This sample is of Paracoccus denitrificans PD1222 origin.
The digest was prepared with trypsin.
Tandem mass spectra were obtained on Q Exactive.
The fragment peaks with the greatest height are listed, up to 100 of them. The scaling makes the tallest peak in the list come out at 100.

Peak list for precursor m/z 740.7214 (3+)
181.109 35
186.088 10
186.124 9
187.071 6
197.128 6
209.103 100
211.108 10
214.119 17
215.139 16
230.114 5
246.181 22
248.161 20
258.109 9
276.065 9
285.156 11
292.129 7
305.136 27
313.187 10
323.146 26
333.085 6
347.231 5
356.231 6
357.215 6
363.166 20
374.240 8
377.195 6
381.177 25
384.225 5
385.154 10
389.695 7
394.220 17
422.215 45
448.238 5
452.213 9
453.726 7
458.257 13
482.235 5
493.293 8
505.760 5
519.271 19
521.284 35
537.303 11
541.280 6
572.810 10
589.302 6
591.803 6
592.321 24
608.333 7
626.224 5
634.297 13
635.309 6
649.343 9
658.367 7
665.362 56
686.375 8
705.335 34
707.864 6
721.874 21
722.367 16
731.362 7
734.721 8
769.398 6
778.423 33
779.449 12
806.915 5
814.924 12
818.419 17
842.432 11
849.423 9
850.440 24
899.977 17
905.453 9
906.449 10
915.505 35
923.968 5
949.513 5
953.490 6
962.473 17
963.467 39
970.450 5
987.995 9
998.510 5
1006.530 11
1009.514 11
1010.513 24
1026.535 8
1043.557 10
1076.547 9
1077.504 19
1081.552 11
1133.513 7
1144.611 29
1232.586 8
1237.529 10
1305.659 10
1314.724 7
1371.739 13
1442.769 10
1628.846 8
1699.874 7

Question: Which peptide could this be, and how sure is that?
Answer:
1. HANVVAGEAGGITQHIGAYQVK (99%)

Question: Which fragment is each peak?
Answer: 246.181 (y2), 374.240 (y3), 537.303 (y4), 665.362 (y6), 915.505 (y8), 458.257 (y8 2+), 1043.557 (y9), 1144.611 (y10), 572.810 (y10 2+), 1314.724 (y12), 1371.739 (y13), 686.375 (y13 2+), 1442.769 (y14), 1628.846 (y16), 814.924 (y16 2+), 1699.874 (y17), 850.440 (y17 2+), 899.977 (y18 2+), 949.513 (y19 2+), 1006.530 (y20 2+), 209.103 (b2), 323.146 (b3), 422.215 (b4), 521.284 (b5), 592.321 (b6), 649.343 (b7), 389.695 (b8 2+), 849.423 (b9), 906.449 (b10), 453.726 (b10 2+), 963.467 (b11), 482.235 (b11 2+), 1076.547 (b12), 589.302 (b13 2+), 1305.659 (b14), 806.915 (b17 2+), 842.432 (b18 2+), 923.968 (b19 2+), 987.995 (b20 2+), 356.231 (y3-H2O), 357.215 (y3-NH3), 1026.535 (y9-NH3), 305.136 (b3-H2O), 769.398 (b16-H2O 2+), 181.109 (a2), 394.220 (a4), 734.721 (p-H2O 3+), 186.088 (internal AN), 186.124 (internal NV-CO), 187.071 (internal GE), 197.128 (internal IT-H2O), 214.119 (internal NV), 215.139 (internal IT), 230.114 (internal TQ), 258.109 (internal AGE), 285.156 (internal ANV), 292.129 (internal YQ), 313.187 (internal NVV), 363.166 (internal AYQ), 384.225 (internal ANVV)
Probably co-isolated: ELC(+57.02)DGSIADAAMAR (2+, m/z 740.33): 377.195 (y3), 448.238 (y4), 519.271 (y5), 634.297 (y6), 705.335 (y7), 818.419 (y8), 905.453 (y9), 962.473 (y10), 1077.504 (y11), 1237.529 (y12)